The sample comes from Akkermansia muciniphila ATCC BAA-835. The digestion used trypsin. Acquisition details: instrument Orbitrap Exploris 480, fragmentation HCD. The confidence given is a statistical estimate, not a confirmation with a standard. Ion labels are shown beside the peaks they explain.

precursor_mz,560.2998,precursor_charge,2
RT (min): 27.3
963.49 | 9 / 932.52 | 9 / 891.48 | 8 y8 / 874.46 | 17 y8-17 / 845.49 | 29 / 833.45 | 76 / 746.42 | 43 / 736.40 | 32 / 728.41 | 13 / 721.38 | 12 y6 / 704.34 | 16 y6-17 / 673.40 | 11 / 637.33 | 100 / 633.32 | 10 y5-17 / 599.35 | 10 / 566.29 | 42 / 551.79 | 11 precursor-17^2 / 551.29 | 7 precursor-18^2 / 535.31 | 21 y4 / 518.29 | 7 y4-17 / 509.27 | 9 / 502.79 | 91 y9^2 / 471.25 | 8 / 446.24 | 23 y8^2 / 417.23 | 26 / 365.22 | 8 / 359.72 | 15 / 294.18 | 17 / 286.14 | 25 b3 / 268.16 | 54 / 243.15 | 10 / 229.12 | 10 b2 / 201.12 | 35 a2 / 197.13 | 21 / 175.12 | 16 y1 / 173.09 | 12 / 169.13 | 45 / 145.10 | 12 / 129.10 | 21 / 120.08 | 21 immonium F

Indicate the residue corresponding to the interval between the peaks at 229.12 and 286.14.
The interval measures 57.02 and matches glycine (G), residue mass 57.02.

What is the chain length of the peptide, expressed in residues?
A total of 10 residues.

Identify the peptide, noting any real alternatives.
1. DIGLADFGRR (99%)
Probably mixed in: ATIANKFVPVAGGSAFK (3+), giving 173.09 = b2, 294.18 = y2, 365.22 = y3, 471.25 = b5, 509.27 = y5, 566.29 = y6, 599.35 = b6, 637.33 = y7, 736.40 = y8, 746.42 = b7, 833.45 = y9, 845.49 = b8, 932.52 = y10